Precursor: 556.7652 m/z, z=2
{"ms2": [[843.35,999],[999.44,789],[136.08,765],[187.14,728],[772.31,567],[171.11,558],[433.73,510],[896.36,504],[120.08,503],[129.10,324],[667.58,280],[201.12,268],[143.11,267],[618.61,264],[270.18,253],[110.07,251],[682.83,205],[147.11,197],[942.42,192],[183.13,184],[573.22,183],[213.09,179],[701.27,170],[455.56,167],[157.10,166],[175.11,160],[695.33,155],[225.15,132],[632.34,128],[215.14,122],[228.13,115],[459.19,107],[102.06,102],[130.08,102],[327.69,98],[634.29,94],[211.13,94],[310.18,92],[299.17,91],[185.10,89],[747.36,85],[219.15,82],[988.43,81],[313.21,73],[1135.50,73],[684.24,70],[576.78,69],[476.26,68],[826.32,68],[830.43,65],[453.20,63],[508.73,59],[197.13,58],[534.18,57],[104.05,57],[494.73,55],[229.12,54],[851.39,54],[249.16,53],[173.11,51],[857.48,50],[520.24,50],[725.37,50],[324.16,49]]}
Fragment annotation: 136.08 is immonium Y; 147.11 is y1; 171.11 is b2; 228.13 is int. GVA; 270.18 is b3; 299.17 is int. GVAA; 310.18 is y2; 573.22 is y4; 701.27 is y5; 772.31 is y6; 826.32 is y7-NH3; 843.35 is y7; 942.42 is y8; 999.44 is y9
Likeliest peptide: IGVAAQNC[Methylthio]YK, 99%
PTMs: methylthio (MMTS) blocking on C8; Elemental formula: C47H77N13O14S2; Precursor mass error: +0.4 ppm; Residues whose order the peaks leave open: N7-C8

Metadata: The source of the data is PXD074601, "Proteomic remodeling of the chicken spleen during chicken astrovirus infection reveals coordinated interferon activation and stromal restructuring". The sample comes from Gallus gallus. Conditions of this sample: strain: specific-pathogen-free White Leghorn; material: spleen; time: 4 days post-infection. Proteolysis: trypsin. The peptides were measured on Q Exactive.